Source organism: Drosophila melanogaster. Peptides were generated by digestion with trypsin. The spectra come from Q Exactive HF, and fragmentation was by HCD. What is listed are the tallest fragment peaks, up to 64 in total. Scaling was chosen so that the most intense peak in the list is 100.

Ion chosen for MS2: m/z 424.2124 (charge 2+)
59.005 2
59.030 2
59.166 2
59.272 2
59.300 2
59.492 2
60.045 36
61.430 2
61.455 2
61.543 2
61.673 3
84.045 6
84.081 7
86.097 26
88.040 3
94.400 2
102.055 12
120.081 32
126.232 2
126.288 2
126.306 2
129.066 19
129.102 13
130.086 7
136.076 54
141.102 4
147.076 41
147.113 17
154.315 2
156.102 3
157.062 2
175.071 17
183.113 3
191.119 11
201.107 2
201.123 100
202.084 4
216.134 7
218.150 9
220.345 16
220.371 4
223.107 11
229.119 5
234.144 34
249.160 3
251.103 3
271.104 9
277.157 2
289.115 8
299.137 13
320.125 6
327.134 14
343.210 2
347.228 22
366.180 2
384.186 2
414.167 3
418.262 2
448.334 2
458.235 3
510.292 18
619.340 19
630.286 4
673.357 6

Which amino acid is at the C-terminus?
Lysine [K].

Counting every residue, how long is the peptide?
Length: 7 residues.

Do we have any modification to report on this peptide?
No, none to report.

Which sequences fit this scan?
SSYYLSK
Probability: 99%
Not ruled out: none found

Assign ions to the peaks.
  60.045 a(1)
  84.081 imm. K-NH3
  86.097 imm. L/I
  129.102 y(1)-H2O
  130.086 y(1)-NH3
  136.076 imm. Y
  147.076 a(2)
  147.113 y(1)
  157.062 b(2)-H2O
  175.071 b(2)
  183.113 internal-LS-H2O
  201.123 internal-LS
  216.134 y(2)-H2O
  223.107 internal-SY-CO
  234.144 y(2)
  249.160 internal-YL-CO
  251.103 internal-SY
  277.157 internal-YL
  299.137 internal-YY-CO
  320.125 b(3)-H2O
  327.134 internal-YY
  347.228 y(3)
  414.167 internal-SYY
  510.292 y(4)
  673.357 y(5)

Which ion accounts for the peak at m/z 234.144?
The peak at m/z 234.144 comes from y(2), that is, the last 2 residues (SK), charge 1+.